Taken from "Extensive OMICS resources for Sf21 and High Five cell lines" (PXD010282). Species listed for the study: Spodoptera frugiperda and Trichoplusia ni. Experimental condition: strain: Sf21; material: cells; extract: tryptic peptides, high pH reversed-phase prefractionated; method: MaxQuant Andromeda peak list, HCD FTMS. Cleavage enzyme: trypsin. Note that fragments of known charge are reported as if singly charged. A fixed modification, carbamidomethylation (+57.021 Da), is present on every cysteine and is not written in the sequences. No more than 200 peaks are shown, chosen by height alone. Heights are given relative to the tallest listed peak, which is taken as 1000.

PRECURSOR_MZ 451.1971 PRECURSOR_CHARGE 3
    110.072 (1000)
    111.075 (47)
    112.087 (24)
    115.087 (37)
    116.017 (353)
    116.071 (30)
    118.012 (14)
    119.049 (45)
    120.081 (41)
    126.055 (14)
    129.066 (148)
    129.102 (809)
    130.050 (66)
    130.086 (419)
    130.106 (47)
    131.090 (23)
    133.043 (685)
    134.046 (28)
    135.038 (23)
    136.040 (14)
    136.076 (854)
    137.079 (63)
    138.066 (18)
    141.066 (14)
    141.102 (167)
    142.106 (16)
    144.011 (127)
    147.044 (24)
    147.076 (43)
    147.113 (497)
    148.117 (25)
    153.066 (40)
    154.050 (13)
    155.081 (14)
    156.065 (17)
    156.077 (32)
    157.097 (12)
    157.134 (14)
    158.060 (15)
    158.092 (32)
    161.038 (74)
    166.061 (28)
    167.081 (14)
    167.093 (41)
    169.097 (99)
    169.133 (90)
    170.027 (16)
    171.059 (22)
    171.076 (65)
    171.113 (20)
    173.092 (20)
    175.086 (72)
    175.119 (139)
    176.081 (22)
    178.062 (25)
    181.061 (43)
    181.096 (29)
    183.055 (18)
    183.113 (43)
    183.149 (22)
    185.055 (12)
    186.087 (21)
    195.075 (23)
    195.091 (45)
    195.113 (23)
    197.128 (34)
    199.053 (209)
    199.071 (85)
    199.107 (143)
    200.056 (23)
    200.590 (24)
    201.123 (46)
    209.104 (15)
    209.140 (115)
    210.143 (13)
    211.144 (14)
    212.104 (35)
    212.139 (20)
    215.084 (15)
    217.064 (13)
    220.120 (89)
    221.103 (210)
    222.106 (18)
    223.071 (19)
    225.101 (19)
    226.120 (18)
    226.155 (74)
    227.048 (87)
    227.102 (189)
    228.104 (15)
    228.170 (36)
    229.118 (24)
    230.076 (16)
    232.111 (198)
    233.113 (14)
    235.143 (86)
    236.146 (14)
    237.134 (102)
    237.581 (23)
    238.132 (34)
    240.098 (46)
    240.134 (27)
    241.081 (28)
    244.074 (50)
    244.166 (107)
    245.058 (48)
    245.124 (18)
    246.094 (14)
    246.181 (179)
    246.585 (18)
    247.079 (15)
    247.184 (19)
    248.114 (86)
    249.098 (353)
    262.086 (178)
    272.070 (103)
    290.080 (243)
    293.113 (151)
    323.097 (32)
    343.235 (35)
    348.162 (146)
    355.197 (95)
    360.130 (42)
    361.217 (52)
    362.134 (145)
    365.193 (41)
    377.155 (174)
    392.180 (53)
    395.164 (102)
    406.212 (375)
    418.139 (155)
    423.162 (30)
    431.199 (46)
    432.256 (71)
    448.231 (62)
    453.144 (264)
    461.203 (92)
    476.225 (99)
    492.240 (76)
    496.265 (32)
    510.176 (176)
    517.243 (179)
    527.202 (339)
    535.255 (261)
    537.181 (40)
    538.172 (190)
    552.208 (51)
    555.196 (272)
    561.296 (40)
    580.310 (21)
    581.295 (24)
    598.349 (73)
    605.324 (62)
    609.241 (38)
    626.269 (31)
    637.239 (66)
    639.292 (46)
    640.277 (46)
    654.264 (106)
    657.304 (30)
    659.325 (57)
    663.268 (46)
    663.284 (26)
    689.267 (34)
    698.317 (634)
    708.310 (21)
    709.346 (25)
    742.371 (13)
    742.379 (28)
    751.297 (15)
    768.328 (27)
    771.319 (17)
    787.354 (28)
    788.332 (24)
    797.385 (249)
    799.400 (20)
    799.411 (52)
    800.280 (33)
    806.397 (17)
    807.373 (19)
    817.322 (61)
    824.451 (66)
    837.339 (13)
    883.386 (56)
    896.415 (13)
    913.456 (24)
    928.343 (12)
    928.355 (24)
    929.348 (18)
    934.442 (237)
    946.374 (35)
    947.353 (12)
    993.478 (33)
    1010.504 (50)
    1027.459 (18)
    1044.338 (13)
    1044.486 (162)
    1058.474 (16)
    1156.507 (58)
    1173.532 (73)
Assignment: CEQHVYECVK
P(correct): 99%
Not ruled out: none
PTMs: only the fixed ones
Molecular formula: C56H86N16O19S2
Monoisotopic mass: 1350.5697 Da
Observed mass: 1350.569 Da
Peak assignments:
110.072 → immonium H
111.075 → immonium H M+1
129.102 → y1-H2O
130.086 → y1-NH3
130.106 → y1-H2O M+1
131.090 → y1-NH3 M+1
133.043 → a1
134.046 → a1 M+1
136.076 → immonium Y
137.079 → immonium Y M+1
147.113 → y1
148.117 → y1 M+1
209.140 → int HV-CO
210.143 → int HV-CO M+1
228.170 → y2-H2O
237.134 → int HV
246.181 → y2
247.184 → y2 M+1
262.086 → a2
272.070 → b2-H2O
290.080 → b2
293.113 → int YE
365.193 → int QHV
377.155 → int EQH-H2O
392.180 → int VYE
395.164 → int EQH
406.212 → y3
418.139 → b3
453.144 → int YEC
517.243 → y4-H2O
527.202 → a4
535.255 → y4
538.172 → b4-NH3
552.208 → int VYEC
555.196 → b4
626.269 → a5
637.239 → b5-NH3
654.264 → b5
698.317 → y5
797.385 → y6
817.322 → b6
928.355 → b7-H2O
934.442 → y7
946.374 → b7
1044.486 → y8-H2O
1173.532 → y9-H2O